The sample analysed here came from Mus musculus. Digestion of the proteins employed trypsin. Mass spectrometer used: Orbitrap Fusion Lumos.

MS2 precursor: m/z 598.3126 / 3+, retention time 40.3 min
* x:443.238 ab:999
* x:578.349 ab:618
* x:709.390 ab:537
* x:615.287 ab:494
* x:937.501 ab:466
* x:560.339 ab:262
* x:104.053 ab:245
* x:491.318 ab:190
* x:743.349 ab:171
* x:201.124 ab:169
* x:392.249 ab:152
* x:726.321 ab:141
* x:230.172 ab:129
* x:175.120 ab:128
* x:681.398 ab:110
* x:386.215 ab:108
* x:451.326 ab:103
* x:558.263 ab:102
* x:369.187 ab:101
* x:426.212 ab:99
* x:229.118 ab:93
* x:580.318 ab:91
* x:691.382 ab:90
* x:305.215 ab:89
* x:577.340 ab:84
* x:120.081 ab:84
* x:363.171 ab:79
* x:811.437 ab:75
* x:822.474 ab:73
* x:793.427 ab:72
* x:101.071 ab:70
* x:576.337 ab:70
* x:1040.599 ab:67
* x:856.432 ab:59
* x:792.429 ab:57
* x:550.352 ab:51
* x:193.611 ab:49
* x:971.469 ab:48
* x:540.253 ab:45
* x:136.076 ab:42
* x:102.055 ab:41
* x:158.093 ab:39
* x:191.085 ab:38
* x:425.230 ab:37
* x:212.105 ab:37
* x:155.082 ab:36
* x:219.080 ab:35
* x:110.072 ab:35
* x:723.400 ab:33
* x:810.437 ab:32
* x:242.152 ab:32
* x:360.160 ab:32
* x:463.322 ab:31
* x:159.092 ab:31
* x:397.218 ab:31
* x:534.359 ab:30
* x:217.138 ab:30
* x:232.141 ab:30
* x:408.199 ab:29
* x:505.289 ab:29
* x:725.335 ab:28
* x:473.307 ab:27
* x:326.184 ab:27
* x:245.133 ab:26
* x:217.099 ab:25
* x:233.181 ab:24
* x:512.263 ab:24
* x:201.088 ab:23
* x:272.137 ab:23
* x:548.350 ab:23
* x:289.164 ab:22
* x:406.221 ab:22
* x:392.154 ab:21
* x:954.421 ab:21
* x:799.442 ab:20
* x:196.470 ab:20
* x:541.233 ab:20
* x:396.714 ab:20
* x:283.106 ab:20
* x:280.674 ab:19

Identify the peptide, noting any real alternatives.
[TMTpro]-SVSMLDLQGDGPGGR, near certain

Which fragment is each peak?
101.071 immonium Q
104.053 immonium M
155.082 int. GP
158.093 y_1-NH3
175.120 y_1
191.085 int. SM-CO
193.611 y_4++
201.124 int. LD-CO
212.105 int. GPG
217.138 int. ML-CO
219.080 int. SM
229.118 int. LD
232.141 y_2
242.152 int. LQ
245.133 int. ML
272.137 y_3-NH3
289.164 y_3
305.215 intact tag
360.160 int. MLD
363.171 y_8-H2O++
369.187 y_4-NH3
386.215 y_4
392.249 b_1
426.212 y_5-NH3
443.238 y_5
463.322 a_2
473.307 b_2-H2O
491.318 b_2
540.253 y_6-H2O
541.233 y_6-NH3
550.352 a_3
558.263 y_6
560.339 b_3-H2O
578.349 b_3
615.287 y_7
681.398 a_4
691.382 b_4-H2O
709.390 b_4
725.335 y_8-H2O
726.321 y_8-NH3
743.349 y_8
822.474 b_5
856.432 y_9
937.501 b_6
954.421 y_10-NH3

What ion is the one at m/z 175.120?
At m/z 175.120: y_1, corresponding to the last residue (R), charge 1+.

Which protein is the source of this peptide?
Ras/Rap GTPase-activating protein SynGAP (Syngap1, F6SEU4), residues 840 to 854.

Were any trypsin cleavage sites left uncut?
Missed cleavages: none.

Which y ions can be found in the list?
y1, y2, y3, y4, y5, y6, y7, y8 and y9.